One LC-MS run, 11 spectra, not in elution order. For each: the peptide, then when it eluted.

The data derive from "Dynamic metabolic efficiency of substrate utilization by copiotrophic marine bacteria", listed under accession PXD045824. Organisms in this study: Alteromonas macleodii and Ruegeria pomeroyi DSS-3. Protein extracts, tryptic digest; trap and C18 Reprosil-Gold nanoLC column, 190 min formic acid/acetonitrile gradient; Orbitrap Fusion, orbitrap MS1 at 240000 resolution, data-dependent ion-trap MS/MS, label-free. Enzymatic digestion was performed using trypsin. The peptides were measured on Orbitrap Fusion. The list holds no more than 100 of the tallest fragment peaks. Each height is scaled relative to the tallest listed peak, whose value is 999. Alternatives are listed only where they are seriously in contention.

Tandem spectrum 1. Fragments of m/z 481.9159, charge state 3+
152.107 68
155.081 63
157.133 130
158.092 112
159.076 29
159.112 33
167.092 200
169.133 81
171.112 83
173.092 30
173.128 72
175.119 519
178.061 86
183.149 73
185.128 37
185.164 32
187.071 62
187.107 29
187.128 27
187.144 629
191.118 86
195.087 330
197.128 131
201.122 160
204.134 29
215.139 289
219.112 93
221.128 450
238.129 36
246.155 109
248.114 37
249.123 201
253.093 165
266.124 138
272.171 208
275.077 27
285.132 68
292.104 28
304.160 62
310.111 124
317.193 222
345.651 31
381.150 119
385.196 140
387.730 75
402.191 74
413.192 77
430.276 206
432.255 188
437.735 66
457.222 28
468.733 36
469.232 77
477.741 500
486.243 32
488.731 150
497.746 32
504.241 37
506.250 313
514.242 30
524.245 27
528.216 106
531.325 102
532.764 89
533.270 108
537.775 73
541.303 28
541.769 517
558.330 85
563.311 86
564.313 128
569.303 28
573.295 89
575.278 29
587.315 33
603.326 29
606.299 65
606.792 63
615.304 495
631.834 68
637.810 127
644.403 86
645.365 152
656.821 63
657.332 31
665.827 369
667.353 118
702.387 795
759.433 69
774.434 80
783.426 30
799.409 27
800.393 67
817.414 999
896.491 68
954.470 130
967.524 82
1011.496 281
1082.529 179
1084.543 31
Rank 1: ITFAGHDGSQLAAR (99%)
Marked peaks:
157.133,int. LA-CO
158.092,y1-NH3
167.092,int. GH-CO
175.119,y1
185.128,int. LA
187.144,a2
191.118,int. FA-CO
195.087,int. GH
197.128,b2-H2O
215.139,b2
219.112,int. FA
221.128,int. TF-CO
246.155,y2
249.123,int. TF
253.093,int. HD
266.124,int. AGH
310.111,int. GHD
317.193,y3
381.150,int. AGHD
413.192,int. FAGH
430.276,y4
468.733,y9-H2O++
469.232,y9-NH3++
477.741,y9++
506.250,y10++
532.764,y11-H2O++
533.270,y11-H2O++ isotope
541.303,y5-NH3
541.769,y11++
558.330,y5
606.299,y12-H2O++
606.792,y12-NH3++
615.304,y12++
645.365,y6
656.821,y13-H2O++
665.827,y13++
702.387,y7
799.409,y8-H2O
800.393,y8-NH3
817.414,y8
954.470,y9
1011.496,y10
1082.529,y11
Eluted at 63.7 min

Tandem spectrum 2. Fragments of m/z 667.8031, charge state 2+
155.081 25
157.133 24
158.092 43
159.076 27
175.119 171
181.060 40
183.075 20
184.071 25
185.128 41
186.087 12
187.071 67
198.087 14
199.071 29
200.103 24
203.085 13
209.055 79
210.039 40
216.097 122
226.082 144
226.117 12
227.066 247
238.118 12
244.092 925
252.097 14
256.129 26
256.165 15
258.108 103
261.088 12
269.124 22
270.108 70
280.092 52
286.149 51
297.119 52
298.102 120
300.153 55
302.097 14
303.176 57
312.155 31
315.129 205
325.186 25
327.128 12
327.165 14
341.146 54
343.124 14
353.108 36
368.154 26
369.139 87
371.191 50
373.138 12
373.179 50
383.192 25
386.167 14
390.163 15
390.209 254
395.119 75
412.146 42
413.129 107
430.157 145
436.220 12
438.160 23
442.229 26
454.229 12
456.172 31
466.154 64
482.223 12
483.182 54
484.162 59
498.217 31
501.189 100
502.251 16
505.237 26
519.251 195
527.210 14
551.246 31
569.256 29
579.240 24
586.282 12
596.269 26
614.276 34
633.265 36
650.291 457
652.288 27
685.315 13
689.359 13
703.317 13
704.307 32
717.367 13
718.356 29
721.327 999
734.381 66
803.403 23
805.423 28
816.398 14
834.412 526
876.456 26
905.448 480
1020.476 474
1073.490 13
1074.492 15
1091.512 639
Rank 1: DQADALAMESQR (99%)
Marked peaks:
157.133,int. AL-CO
158.092,y1-NH3
159.076,int. AD-CO
175.119,y1
185.128,int. AL
187.071,int. AD
200.103,int. QA
203.085,int. AM
216.097,a2
226.082,b2-H2O
227.066,b2-NH3
244.092,b2
256.165,int. ALA
258.108,int. ADA
261.088,int. ME
286.149,y2-NH3
297.119,b3-H2O
298.102,b3-NH3
300.153,int. DAL
303.176,y2
315.129,b3
371.191,int. ADAL
373.179,y3-NH3
386.167,int. QADA
390.209,y3
412.146,b4-H2O
413.129,b4-NH3
430.157,b4
483.182,b5-H2O
484.162,b5-NH3
501.189,b5
519.251,y4
586.282,a6
596.269,b6-H2O
614.276,b6
633.265,y5-NH3
650.291,y5
685.315,b7
703.317,y6-H2O
704.307,y6-NH3
721.327,y6
816.398,y7-H2O
834.412,y7
905.448,y8
1020.476,y9
1074.492,y10-NH3
1091.512,y10
Eluted at 60.2 min

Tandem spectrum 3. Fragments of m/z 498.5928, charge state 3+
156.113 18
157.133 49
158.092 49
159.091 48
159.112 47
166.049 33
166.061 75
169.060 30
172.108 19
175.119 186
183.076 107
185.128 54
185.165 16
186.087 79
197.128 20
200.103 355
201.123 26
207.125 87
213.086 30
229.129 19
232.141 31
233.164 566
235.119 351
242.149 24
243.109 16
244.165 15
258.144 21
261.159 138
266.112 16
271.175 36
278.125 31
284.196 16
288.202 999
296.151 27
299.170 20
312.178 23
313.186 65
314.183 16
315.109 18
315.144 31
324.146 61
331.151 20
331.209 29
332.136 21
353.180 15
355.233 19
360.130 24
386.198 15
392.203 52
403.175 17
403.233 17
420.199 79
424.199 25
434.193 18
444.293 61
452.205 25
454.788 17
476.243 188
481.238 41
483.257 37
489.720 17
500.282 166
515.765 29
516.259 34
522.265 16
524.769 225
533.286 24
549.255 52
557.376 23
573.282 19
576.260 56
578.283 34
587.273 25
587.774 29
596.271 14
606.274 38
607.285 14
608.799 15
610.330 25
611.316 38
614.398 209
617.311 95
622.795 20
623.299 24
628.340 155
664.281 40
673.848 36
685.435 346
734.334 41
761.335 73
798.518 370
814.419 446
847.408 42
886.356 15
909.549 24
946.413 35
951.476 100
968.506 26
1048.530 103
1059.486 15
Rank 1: FLANPHWQPDLR (99%)
Marked peaks:
157.133,int. LA-CO
158.092,y1-NH3
159.091,immonium W
175.119,y1
185.128,int. LA
186.087,int. AN
207.125,int. PH-CO
213.086,int. PD
233.164,a2
235.119,int. PH
261.159,b2
271.175,y2-NH3
288.202,y2
296.151,int. HW-CO
299.170,int. LAN
314.183,b3-H2O
315.144,int. WQ
324.146,int. HW
403.233,y3
420.199,int. ANPH
452.205,int. HWQ
476.243,y7++
483.257,y4-NH3
500.282,y4
515.765,y8-H2O++
516.259,y8-NH3++
524.769,y8++
549.255,int. PHWQ
573.282,y9-NH3++
608.799,y10-NH3++
610.330,y5-H2O
611.316,y5-NH3
617.311,y10++
628.340,y5
673.848,y11++
761.335,int. PHWQPD
814.419,y6
951.476,y7
1048.530,y8
Likely interfering peptide: AQIAGLLVGR (2+), giving b2 200.103, y2 232.141, b3 313.186, y3 331.209, y4 444.293, y5 557.376, y6 614.398, y7 685.435, y8 798.518
Eluted at 86.3 min

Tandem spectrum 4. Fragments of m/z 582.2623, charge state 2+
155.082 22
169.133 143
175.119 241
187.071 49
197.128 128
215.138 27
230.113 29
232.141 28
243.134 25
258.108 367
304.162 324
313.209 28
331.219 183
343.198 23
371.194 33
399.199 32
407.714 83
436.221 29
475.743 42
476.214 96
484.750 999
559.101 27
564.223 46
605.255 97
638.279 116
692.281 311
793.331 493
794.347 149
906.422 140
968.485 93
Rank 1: AGELTSEGDER (99%)
Marked peaks:
175.119,y1
187.071,int. GE
197.128,int. LT-H2O
215.138,int. LT
230.113,a3
243.134,int. EL
258.108,b3
304.162,y2
343.198,a4
371.194,b4
476.214,y4
605.255,y5
692.281,y6
793.331,y7
906.422,y8
Eluted at 38.0 min

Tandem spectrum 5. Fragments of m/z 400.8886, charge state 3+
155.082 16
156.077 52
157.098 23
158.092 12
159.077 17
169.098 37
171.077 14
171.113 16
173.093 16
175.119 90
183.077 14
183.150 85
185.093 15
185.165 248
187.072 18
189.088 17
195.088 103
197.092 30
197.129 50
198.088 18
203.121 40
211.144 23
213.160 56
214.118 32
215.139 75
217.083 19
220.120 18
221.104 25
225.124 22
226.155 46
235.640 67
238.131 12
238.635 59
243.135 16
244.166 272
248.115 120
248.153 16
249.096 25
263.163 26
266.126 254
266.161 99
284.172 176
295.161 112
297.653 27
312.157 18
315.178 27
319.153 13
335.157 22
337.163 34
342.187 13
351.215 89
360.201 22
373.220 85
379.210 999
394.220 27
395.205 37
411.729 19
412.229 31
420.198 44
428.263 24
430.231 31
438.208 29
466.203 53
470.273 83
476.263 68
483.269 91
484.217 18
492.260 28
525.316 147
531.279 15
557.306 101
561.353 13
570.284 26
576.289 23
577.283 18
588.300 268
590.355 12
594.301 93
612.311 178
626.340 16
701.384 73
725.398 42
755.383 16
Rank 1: HGALPIEAQHK (99%)
Marked peaks:
183.150,int. LP-CO
195.088,b2
211.144,int. LP
215.139,int. IE-CO
225.124,int. IE-H2O
238.131,a3
238.635,b5++
243.135,int. IE
248.115,b3-H2O
266.126,b3
266.161,y2-H2O
284.172,y2
297.653,y5-H2O++
337.163,int. AQH
351.215,a4
379.210,b4
394.220,y3-H2O
411.729,y7++
412.229,y3
466.203,int. EAQH
476.263,b5
483.269,y4
594.301,y5-H2O
612.311,y5
725.398,y6
Eluted at 39.1 min

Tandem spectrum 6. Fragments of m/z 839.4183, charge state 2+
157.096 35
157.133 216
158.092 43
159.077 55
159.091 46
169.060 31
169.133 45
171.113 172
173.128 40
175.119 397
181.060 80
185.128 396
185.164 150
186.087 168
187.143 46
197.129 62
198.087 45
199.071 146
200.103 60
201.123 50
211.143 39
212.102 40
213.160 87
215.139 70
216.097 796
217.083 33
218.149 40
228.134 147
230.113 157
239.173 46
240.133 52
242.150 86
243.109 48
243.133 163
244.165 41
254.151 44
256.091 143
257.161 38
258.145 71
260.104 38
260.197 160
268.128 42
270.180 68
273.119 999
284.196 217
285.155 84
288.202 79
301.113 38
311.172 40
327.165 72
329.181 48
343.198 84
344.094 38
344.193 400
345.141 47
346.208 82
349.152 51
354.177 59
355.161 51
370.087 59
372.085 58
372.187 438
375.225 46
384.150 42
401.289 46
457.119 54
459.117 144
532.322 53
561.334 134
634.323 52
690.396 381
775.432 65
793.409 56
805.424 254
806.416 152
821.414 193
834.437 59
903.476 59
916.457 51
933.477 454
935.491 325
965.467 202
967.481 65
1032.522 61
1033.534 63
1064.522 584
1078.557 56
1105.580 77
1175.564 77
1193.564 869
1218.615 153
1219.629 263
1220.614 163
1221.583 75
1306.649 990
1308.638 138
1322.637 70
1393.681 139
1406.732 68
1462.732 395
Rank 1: SQGVIEMQDSAMIIR (99%)
Marked peaks:
157.096,int. GV
158.092,y1-NH3
159.077,int. SA
175.119,y1
185.164,int. VI-CO
186.087,int. QG
198.087,b2-H2O
199.071,b2-NH3
213.160,int. VI
215.139,int. IE-CO
216.097,b2
243.133,int. IE
256.091,b3-NH3
260.104,int. MQ
270.180,int. GVI
273.119,b3
285.155,int. QGV
288.202,y2
344.193,a4
354.177,b4-H2O
355.161,b4-NH3
372.187,b4
401.289,y3
532.322,y4
690.396,y6
805.424,y7
916.457,y8-NH3
933.477,y8
1064.522,y9
1175.564,y10-H2O
1193.564,y10
1306.649,y11
1462.732,y13
Eluted at 96.2 min

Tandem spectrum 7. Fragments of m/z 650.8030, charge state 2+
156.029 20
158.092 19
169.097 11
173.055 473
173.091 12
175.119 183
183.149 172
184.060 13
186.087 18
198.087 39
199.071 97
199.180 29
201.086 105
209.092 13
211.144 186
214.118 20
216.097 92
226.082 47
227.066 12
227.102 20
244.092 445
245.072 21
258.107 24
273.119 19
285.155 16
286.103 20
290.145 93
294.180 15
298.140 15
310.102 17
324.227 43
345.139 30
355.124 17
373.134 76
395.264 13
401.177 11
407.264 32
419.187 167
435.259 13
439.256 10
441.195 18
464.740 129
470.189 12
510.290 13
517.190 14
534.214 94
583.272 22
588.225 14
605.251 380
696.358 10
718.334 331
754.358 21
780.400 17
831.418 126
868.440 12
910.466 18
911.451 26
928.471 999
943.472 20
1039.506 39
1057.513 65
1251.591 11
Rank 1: DGAEPLIADEDR (99%)
Marked peaks:
158.092,y1-NH3
173.055,b2
173.091,int. AE-CO
175.119,y1
183.149,int. PL-CO
201.086,int. AE
209.092,int. EP-H2O
211.144,int. PL
216.097,a3
226.082,b3-H2O
227.102,int. EP
244.092,b3
258.107,int. GAE
273.119,y2-NH3
290.145,y2
298.140,int. AEP
324.227,int. PLI
345.139,a4
355.124,b4-H2O
373.134,b4
395.264,int. PLIA
401.177,y3-H2O
419.187,y3
464.740,y8++
470.189,b5
510.290,int. PLIAD
517.190,y4-NH3
534.214,y4
583.272,b6
588.225,y5-NH3
605.251,y5
696.358,b7
718.334,y6
831.418,y7
910.466,y8-H2O
911.451,y8-NH3
928.471,y8
1039.506,y9-H2O
1057.513,y9
Eluted at 65.4 min

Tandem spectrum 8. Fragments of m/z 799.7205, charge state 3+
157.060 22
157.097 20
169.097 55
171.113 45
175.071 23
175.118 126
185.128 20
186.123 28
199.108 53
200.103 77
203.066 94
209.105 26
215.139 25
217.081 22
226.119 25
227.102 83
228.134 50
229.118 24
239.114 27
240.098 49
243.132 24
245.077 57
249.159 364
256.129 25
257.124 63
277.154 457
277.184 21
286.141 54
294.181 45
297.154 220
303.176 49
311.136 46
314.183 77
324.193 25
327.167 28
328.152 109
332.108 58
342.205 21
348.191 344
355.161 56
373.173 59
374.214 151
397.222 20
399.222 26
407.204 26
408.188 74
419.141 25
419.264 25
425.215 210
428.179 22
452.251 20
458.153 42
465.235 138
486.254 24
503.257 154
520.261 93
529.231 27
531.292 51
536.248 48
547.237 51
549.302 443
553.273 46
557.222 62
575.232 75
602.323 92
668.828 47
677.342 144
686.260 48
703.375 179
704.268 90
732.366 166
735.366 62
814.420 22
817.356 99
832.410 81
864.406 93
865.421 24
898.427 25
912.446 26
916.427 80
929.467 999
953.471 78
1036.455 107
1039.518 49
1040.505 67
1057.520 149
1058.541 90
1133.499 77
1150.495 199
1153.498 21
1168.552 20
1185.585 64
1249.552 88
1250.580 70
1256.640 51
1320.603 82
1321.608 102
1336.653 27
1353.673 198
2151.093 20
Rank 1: SDESGVELVQPAQQPETVEAQR (99%)
Marked peaks:
157.097,int. GV
169.097,int. PA
175.071,a2
175.118,y1
199.108,int. PE-CO
200.103,int. AQ
203.066,b2
215.139,int. EL-CO
217.081,int. ES
226.119,int. QP
227.102,int. PE
228.134,int. VQ
229.118,int. VE
243.132,int. EL
245.077,int. DE
257.124,int. QQ
286.141,int. GVE
297.154,int. QPA
303.176,y2
328.152,int. PET
332.108,b3
355.161,int. QPE
373.173,int. ESGV
374.214,y3
399.222,int. GVEL
419.141,b4
425.215,int. QPAQ
458.153,b5-H2O
465.235,y8++
503.257,y4
520.261,y9-H2O++
547.237,a6
557.222,b6-H2O
575.232,b6
602.323,y5
668.828,y12-NH3++
677.342,y12++
686.260,b7-H2O
703.375,y6
704.268,b7
732.366,y13-H2O++
817.356,b8
832.410,y7
912.446,y8-NH3
916.427,b9
929.467,y8
1039.518,y9-H2O
1040.505,y9-NH3
1057.520,y9
1168.552,y10-NH3
1185.585,y10
1336.653,y12-NH3
1353.673,y12
Eluted at 74.5 min

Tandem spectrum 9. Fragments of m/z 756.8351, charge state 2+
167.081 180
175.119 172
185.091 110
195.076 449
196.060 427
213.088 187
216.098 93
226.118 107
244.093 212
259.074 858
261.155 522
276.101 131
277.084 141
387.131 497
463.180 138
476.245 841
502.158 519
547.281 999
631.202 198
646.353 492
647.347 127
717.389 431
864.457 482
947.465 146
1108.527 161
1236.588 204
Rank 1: EM(ox)QDEFAVASQNK (99%)
Marked peaks:
213.088,b2-CH4SO
216.098,int. SQ
244.093,int. QD
259.074,b2-H2O
261.155,y2
276.101,int. M(ox)Q
277.084,b2
387.131,b3-H2O
463.180,int. DEFA
476.245,y4
502.158,b4-H2O
547.281,y5
631.202,b5-H2O
646.353,y6
717.389,y7
864.457,y8
1108.527,y10
1236.588,y11
Eluted at 56.0 min

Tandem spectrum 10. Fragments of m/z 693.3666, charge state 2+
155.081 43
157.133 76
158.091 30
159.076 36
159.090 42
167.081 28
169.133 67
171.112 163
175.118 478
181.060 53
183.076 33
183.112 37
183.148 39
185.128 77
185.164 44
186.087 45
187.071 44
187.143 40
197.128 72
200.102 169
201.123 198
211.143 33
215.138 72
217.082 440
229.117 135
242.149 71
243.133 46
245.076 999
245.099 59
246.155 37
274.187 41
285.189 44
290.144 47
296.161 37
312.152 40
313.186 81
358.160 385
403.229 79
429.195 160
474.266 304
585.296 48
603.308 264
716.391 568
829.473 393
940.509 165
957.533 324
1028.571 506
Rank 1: DEIAQLIEALDR (99%)
Marked peaks:
157.133,int. IA-CO
158.091,y1-NH3
175.118,y1
185.128,int. IA
200.102,int. AQ
201.123,int. LD-CO
215.138,int. EI-CO
217.082,a2
229.117,int. LD
242.149,int. QL
243.133,int. EI
245.076,b2
290.144,y2
313.186,int. IAQ
358.160,b3
403.229,y3
429.195,b4
474.266,y4
585.296,y5-H2O
603.308,y5
716.391,y6
829.473,y7
940.509,y8-NH3
957.533,y8
1028.571,y9
Eluted at 136.0 min

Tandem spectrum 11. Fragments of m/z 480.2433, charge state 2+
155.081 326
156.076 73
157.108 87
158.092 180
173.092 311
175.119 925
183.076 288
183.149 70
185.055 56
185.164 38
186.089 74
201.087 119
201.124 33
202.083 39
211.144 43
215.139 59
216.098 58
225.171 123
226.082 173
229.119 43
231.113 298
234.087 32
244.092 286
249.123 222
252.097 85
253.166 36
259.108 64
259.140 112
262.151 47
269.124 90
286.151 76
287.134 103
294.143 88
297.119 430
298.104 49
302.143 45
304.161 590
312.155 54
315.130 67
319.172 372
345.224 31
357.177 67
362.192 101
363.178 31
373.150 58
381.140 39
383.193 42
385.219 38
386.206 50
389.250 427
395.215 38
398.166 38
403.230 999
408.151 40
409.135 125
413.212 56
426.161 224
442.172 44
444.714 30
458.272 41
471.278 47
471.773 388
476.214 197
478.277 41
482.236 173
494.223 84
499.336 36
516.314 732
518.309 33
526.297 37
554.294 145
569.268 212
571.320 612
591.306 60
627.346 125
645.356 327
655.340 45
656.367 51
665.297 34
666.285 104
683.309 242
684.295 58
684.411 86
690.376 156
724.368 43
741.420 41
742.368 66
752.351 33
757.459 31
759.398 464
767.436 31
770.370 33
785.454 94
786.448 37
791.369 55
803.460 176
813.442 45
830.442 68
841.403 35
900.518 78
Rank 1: EANELVER (99%)
Marked peaks:
157.108,y1-H2O
158.092,y1-NH3
173.092,a2
175.119,y1
183.076,b2-H2O
186.089,int. AN
201.087,b2
201.124,int. VE-CO
216.098,int. NE-CO
226.082,int. NE-H2O
229.119,int. VE
244.092,int. NE
286.151,y2-H2O
287.134,a3
297.119,b3-H2O
298.104,b3-NH3
304.161,y2
315.130,b3
357.177,int. NEL
385.219,y3-H2O
386.206,y3-NH3
403.230,y3
426.161,b4-H2O
516.314,y4
627.346,y5-H2O
645.356,y5
742.368,y6-NH3
759.398,y6
830.442,y7
Likely interfering peptide: EFNSYGSR (2+), giving y2 262.151, y3 319.172, y4 482.236, y5 569.268, y6 683.309
Eluted at 42.5 min